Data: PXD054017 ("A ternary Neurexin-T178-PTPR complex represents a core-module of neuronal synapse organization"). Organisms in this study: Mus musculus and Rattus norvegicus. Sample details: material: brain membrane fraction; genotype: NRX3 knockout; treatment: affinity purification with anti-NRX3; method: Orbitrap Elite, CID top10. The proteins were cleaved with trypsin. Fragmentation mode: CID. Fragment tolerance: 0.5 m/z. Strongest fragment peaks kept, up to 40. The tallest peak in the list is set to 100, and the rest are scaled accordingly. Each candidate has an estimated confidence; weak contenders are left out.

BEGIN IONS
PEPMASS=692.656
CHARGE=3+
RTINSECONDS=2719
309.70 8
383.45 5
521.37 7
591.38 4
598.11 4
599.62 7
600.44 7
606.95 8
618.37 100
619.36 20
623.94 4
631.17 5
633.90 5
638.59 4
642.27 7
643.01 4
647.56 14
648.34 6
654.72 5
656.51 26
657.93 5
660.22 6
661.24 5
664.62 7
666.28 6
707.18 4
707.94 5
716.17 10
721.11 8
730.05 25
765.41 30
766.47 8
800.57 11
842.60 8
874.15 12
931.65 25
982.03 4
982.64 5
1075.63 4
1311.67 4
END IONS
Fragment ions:
309.70 → y6^2
383.45 → y7^2
521.37 → y5
606.95 → b10^2
618.37 → y6
619.36 → y6 M+1
647.56 → b11-H2O^2
656.51 → b11^2
730.05 → b12^2
765.41 → y7
766.47 → y7 M+1
800.57 → y14^2
874.15 → y15^2
931.65 → y16^2
982.03 → y17^2
1311.67 → b11
Potential peptides:
#1 ITDFGM[Oxidation]C[Carbamidomethyl]KENVFPGSTTR [highly likely, 90%]
Modified residues: oxidation on M6 and carbamidomethylation on C7 | Formula: C88H138N24O30S2 | Matched intensity: 70% | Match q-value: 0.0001 | Protein: Protein kinase C gamma type (Prkcg, P63318) | Location: 496-513 | Protein's organism: Mus musculus | Measured neutral mass: 2074.946 Da | Residues the ladder does not order: G5-N10, G14-R18